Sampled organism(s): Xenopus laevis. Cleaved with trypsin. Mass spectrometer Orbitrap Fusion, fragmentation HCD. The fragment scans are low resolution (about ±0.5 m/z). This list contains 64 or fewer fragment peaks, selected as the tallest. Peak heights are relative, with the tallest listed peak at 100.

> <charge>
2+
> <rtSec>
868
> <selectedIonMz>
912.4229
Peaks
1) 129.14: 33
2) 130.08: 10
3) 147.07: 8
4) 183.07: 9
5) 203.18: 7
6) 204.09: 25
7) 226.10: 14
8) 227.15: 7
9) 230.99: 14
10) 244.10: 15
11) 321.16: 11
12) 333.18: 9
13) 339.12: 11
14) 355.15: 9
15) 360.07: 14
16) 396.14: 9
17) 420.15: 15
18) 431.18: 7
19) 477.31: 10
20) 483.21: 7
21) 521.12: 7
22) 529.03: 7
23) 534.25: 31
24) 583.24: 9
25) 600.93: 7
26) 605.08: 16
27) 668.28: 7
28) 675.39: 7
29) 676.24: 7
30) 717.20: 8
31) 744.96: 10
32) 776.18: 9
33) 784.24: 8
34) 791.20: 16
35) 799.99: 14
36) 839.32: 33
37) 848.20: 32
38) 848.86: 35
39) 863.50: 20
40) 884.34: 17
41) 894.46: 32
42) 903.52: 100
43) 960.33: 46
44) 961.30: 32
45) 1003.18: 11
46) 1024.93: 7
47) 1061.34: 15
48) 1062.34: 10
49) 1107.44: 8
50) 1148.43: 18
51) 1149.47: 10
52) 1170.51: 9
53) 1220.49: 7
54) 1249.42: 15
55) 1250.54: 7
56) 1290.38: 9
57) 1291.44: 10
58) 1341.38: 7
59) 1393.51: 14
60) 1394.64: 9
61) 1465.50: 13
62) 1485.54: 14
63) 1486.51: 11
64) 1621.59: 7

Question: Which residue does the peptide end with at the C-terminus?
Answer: Lysine (K).

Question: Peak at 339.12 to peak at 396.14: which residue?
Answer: The spacing of 57.02 matches glycine (G), whose residue mass is 57.02.

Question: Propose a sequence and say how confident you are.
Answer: KPLGSGNTDDSFAGGSEGK
Estimated probability: 99%

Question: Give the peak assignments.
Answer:
y1: 147.07
y2: 204.09
y3: 333.18
y4: 420.15
y5: 477.31
y6: 534.25
y9: 839.32
y12: 1170.51
y14: 1341.38
y16: 1485.54
y17^2+: 799.99
y18^2+: 848.86
b2: 226.10
b3: 339.12
b4: 396.14
b5: 483.21
y1-18: 129.14
b3-18: 321.16
p-18^2+: 903.52
y16 13C: 1486.51

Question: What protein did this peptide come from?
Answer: Microtubule-associated protein RP/EB family member 1 (mapre1.L, Q8UW78), residues 151 to 169; it is shared, with other genes numbering 1.

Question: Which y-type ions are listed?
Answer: y1, y2, y3, y4, y5, y6, y9, y12, y14, y16, y17 and y18.

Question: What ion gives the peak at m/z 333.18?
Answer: m/z 333.18 corresponds to y3, i.e. the last 3 residues (EGK), charge 1+.